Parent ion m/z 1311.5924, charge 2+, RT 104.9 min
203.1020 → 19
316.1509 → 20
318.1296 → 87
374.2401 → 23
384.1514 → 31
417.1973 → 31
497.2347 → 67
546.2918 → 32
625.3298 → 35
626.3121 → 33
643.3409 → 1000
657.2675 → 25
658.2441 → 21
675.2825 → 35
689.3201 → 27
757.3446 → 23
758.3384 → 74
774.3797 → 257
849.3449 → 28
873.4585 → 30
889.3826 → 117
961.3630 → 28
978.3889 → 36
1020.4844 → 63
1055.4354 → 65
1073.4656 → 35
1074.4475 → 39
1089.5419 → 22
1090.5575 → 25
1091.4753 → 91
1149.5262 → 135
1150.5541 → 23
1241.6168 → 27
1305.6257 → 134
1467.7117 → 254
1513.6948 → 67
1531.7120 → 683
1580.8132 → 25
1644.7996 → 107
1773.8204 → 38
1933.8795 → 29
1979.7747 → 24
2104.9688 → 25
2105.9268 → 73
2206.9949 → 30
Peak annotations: 203.1020 (b2); 316.1509 (int. TDV); 318.1296 (b3); 374.2401 (y3); 384.1514 (int. PGDN); 417.1973 (b4); 497.2347 (int. PGDNI); 546.2918 (y5); 625.3298 (y6-H2O); 626.3121 (y6-NH3); 643.3409 (y6); 689.3201 (b7); 757.3446 (y7-NH3); 774.3797 (y7); 849.3449 (b8); 873.4585 (y8); 961.3630 (b9-NH3); 978.3889 (b9); 1020.4844 (y9); 1073.4656 (b10-H2O); 1074.4475 (b10-NH3); 1091.4753 (b10); 1149.5262 (y10); 1241.6168 (y12-CH4SO); 1305.6257 (y12); 1467.7117 (y14-CH4SO); 1513.6948 (y14-H2O); 1531.7120 (y14); 1644.7996 (y15); 1773.8204 (y16); 1933.8795 (y17); 2104.9688 (y19)
Shortlist:
* TTDVTGNC[+57.0215]ELPEGVEM[+15.9949]VMPGDNIK: confident
Molecular formula: C107H176N28O42S3
Calculated mass: 2621.1659 Da
Mass error: +1.7 ppm
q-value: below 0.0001

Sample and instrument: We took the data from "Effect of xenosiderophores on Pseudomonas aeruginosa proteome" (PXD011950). Species sampled: Pseudomonas aeruginosa PAO1. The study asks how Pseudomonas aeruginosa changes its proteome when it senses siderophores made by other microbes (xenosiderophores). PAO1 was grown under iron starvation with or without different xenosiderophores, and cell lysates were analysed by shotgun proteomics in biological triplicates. Experimental condition: strain: PAO1; material: cell lysate; medium: iron-starvation medium. Digest: trypsin. Mass spectrometer: Q Exactive.